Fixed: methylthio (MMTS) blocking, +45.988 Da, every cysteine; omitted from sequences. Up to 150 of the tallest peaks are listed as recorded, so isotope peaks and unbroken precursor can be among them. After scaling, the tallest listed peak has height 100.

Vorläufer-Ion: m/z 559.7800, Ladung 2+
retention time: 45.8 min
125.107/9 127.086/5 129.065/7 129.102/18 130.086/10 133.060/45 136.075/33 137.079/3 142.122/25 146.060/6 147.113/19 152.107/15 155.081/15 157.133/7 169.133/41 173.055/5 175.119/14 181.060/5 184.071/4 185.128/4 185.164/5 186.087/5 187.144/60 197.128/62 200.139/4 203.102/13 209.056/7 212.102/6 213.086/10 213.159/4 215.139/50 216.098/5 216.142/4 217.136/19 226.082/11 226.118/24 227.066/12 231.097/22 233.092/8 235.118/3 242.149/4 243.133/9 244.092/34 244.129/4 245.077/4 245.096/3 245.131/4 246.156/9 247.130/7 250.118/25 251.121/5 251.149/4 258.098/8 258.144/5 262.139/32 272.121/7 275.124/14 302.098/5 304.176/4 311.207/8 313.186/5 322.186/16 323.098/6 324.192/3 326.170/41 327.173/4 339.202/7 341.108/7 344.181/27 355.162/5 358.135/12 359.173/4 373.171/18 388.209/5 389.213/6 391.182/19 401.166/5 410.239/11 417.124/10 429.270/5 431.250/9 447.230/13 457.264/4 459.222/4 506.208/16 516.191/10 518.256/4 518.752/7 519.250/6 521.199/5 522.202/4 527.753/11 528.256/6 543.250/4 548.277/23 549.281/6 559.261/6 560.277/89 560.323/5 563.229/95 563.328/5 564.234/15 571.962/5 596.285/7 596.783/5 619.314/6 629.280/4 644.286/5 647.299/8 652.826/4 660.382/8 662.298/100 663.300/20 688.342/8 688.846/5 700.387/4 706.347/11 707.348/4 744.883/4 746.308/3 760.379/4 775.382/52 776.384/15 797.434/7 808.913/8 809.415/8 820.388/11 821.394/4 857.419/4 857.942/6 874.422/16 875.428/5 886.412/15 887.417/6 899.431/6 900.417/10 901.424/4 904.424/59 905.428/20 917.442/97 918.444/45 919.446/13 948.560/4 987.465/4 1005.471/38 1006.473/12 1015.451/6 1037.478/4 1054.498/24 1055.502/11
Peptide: LMNLEENQK (probable)
Monoisotopic mass: 1117.5438 Da; Precursor error: +1.5 ppm; Explained intensity: 9%; Bond coverage: 7 of 8; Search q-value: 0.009; Observed mass: 1117.545 Da; Residues the ladder does not order: N7-Q8
Peak annotations: 1005.471 = y8, 147.113 = y1, 217.136 = a2, 129.102 = y1-H2O, 874.422 = y7, 1006.473 = y8 13C, 130.086 = y1-NH3, 647.299 = y5, 389.213 = y3, 258.144 = y2-NH3, 875.428 = y7 13C, 629.280 = y5-H2O, 760.379 = y6, 518.256 = y4, 245.131 = b2, 987.465 = y8-H2O, 359.173 = b3

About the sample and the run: Sampled organism(s): Marchantia polymorpha. Cleaved with trypsin. Mass spectrometer Orbitrap Exploris 480, fragmentation HCD.